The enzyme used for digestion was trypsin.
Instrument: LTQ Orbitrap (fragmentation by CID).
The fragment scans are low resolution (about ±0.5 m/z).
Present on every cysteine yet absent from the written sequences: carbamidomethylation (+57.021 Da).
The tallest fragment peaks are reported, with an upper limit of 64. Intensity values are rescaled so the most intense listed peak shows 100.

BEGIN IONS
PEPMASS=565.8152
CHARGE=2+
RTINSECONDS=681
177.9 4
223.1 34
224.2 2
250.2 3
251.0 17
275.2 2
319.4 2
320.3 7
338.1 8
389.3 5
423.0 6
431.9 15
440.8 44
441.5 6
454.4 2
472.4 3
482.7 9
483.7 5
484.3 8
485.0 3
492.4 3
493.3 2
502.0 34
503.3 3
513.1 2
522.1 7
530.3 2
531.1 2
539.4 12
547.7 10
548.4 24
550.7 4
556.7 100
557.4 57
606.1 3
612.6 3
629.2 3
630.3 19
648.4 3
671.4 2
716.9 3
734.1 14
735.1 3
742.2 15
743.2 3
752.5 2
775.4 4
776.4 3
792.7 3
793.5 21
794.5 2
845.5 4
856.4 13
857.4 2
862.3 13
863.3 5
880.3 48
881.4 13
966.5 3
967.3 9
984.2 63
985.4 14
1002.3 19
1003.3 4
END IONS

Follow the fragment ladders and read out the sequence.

Precursor record: m/z 565.8152 | charge 2+ | neutral mass 1129.616 Da.

We read the y series from the C-terminus, starting from water plus a proton (19.018):
y2 275.2: +256.2 = a gap consistent with K/Q + K/Q
y3 389.3: +114.1 = N
y4 502.0: +112.7 = L/I
y5 630.3: +128.3 = K/Q
y6 793.5: +163.2 = Y
y7 880.3: +86.8 = S
Between the last y ion and the whole peptide (MH+): 250.3 = possibly H + L/I, or S + Y

From the N-terminus, the b series, with one proton (1.007) as its origin:
b2 251.0: +250.0 = possibly H + L/I, or S + Y
b3 338.1: +87.1 = S
b5 629.2: +291.1 = possibly C(+57.02) + M, or K/Q + Y
b6 742.2: +113.0 = L/I
b7 856.4: +114.2 = N
b8 984.2: +127.8 = K/Q
Interval from the last b ion to the full peptide (MH+ less H2O): 128.4 = K/Q

What the steps support is (250.0 Da)SY(K/Q)LN(K/Q)(K/Q); they leave the rest open. L is written for L/I.

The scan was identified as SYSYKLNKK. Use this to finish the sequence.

250.0 Da is SY, whose residues add up to 250.095.
Whole peptide: calculated 1129.613 Da, measured 1129.616.

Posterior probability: 0.99
Ions assigned: 223.1 (a2); 251.0 (b2); 275.2 (y2); 338.1 (b3); 389.3 (y3); 431.9 (y7-H2O++); 440.8 (y7++); 502.0 (y4); 556.7 (precursor-H2O++); 629.2 (b5); 630.3 (y5); 742.2 (b6); 743.2 (b6 M+1); 793.5 (y6); 794.5 (y6 M+1); 856.4 (b7); 857.4 (b7 M+1); 862.3 (y7-H2O); 880.3 (y7); 881.4 (y7 M+1); 966.5 (b8-H2O); 967.3 (b8-NH3); 984.2 (b8); 985.4 (b8 M+1)